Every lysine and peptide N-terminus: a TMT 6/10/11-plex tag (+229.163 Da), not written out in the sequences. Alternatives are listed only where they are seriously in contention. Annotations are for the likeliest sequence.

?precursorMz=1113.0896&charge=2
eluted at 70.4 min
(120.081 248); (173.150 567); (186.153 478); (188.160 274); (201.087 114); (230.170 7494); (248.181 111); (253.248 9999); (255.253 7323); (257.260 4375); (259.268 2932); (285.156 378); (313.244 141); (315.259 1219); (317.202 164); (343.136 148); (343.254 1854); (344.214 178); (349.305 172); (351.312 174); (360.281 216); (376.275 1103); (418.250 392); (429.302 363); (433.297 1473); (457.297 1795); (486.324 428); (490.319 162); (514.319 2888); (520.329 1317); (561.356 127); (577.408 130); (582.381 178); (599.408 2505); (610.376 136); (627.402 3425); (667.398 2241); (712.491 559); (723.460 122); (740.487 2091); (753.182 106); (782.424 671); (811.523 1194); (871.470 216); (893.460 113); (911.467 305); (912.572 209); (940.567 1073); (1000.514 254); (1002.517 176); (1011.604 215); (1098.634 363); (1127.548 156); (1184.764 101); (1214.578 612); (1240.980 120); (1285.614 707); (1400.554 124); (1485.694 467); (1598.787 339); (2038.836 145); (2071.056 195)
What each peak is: 376.275 y1, 433.297 y2, 520.329 y3, 667.398 y4, 782.424 y5, 911.467 y6, 1127.548 y8, 1214.578 y9, 1285.614 y10, 1485.694 y12, 1598.787 y13, 343.254 b1, 457.297 b2, 514.319 b3, 627.402 b4, 740.487 b5, 811.523 b6, 940.567 b7, 1011.604 b8, 1098.634 b9, 893.460 y6-H2O, 610.376 b4-NH3, 723.460 b5-NH3, 315.259 a1, 429.302 a2, 486.324 a3, 599.408 a4, 712.491 a5, 912.572 a7, 285.156 internal NGL, 120.081 immonium F, 230.170 whole tag
Proposed peptides:
  LNGLLAEASSEEDFSGK - very strong, 99%
Monoisotopic mass: 2224.1629 Da
Mass error: +0.8 ppm
Matched intensity: 56%
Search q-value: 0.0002
From protein: Cytosol aminopeptidase domain-containing protein (KIW84_040262, A0A9D4X719)
Protein positions: 117-133
Measured neutral mass: 2224.165 Da
Order not shown by the fragments: S10-E11

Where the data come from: Sample organism: Lathyrus oleraceus subsp. oleraceus. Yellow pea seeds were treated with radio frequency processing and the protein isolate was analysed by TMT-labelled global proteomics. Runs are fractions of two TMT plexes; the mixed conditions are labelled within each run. Experimental condition: material: seed protein isolate. Proteolysis: trypsin. Instrument for these spectra: Q Exactive.